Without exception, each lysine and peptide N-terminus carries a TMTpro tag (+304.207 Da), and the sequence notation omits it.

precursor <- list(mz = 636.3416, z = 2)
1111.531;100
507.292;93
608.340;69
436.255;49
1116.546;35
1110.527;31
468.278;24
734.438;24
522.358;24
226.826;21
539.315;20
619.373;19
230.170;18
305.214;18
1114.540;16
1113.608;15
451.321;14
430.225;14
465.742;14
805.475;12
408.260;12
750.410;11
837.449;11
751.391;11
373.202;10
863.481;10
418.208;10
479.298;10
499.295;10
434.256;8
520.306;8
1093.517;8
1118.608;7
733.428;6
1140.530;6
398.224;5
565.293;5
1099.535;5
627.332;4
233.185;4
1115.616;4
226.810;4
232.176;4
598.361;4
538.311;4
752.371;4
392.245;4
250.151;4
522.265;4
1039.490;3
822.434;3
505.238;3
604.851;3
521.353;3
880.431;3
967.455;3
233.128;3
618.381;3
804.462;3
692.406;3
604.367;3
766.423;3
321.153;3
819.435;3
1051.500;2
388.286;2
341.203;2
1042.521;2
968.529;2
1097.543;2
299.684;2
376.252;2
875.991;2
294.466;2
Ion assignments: 522.265 is y4; 752.371 is y6; 880.431 is y7; 392.245 is b1; 520.306 is b2; 619.373 is b3; 750.410 is b4; 837.449 is b5; 1097.543 is b7; 321.153 is y2-NH3; 418.208 is y3-NH3; 505.238 is y4-NH3; 819.435 is b5-H2O; 627.332 is prec-H2O(2+); 305.214 is cleaved tag
Sequence: SQVMSPYR (fairly confident, 90%)
Elemental formula: C49[13C]7H91N13[15N]2O16S
Error: +1.7 ppm
Cleavages seen: 6 of 7
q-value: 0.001
Organism: Bdellovibrio bacteriovorus
Measured neutral mass: 1270.669 Da
Order not fixed by the main ion series: P6-Y7

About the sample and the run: The sample was prepared from Bdellovibrio bacteriovorus HD100. Sample details: strain: HD100 and K-12 MG1655; material: cell pellet; genotype: wild type; medium: Ca/HEPES buffer. Digestion: trypsin. Tandem mass spectra were obtained on Orbitrap Fusion Lumos.